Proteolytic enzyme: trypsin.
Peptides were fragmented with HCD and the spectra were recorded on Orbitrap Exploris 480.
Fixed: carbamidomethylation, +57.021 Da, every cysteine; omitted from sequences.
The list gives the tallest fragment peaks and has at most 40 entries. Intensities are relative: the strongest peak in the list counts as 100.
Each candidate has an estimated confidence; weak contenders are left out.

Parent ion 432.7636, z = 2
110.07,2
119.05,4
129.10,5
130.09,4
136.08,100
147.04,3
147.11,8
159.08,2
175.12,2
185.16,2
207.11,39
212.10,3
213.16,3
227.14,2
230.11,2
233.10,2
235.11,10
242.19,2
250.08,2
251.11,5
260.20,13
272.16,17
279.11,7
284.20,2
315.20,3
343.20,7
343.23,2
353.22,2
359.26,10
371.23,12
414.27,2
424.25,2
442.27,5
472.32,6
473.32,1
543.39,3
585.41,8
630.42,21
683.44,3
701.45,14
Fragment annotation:
129.10: y1-H2O
130.09: y1-NH3
136.08: immonium Y
147.11: y1
159.08: AS internal
185.16: IV-CO internal
207.11: a2
212.10: ASA-H2O internal
213.16: IV internal
230.11: ASA internal
235.11: b2
242.19: y2-H2O
260.20: y2
272.16: SAI internal
284.20: AIV internal
343.20: ASAI internal
359.26: y3
371.23: SAIV internal
543.39: y5
630.42: y6
683.44: y7-H2O
701.45: y7
Putative IDs: {"YASAIVLK": 0.99}
PTMs: none
Calculated mass: 863.5117 Da
Precursor error: +1.1 ppm
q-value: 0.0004
Measured neutral mass: 863.513 Da
Order taken from the database: A4-I5